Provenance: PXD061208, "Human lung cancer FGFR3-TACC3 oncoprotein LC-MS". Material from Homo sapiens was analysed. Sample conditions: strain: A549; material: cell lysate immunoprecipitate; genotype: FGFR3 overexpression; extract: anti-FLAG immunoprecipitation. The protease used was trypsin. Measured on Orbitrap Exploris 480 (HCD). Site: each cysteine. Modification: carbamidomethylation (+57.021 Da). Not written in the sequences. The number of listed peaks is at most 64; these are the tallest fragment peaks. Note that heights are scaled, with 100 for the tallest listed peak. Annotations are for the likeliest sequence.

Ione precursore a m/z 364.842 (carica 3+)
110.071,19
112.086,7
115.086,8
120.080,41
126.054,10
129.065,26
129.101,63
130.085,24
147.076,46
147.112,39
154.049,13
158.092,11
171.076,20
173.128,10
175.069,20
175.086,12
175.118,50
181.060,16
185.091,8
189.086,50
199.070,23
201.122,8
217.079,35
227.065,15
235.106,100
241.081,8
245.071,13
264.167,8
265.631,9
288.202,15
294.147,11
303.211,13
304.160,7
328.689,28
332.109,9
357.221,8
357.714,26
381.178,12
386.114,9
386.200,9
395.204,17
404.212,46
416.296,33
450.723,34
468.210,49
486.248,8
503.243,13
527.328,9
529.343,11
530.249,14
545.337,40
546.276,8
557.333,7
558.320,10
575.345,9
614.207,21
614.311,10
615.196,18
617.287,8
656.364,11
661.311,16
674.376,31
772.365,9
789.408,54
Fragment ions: imm R-NH3 = 112.086 | y1-H2O = 129.101 | y1-NH3 = 130.085 | a2 = 147.076 | y1 = 147.112 | b2 = 175.069 | y4-H2O²⁺ = 264.167 | y2 = 303.211 | y5-H2O²⁺ = 328.689 | internal-SED = 332.109 | y6-H2O²⁺ = 386.200 | y6²⁺ = 395.204 | y3 = 416.296 | y7-H2O²⁺ = 450.723 | y8²⁺ = 503.243 | y4-H2O = 527.328 | y4 = 545.337 | y5-H2O = 656.364 | y5 = 674.376 | y6-NH3 = 772.365 | y6 = 789.408
Candidate sequences:
1. SSEDEELRK: 0.99
Matched intensity: 38%
Neutral mass: 1091.504 Da
Order not fixed by the main ion series: none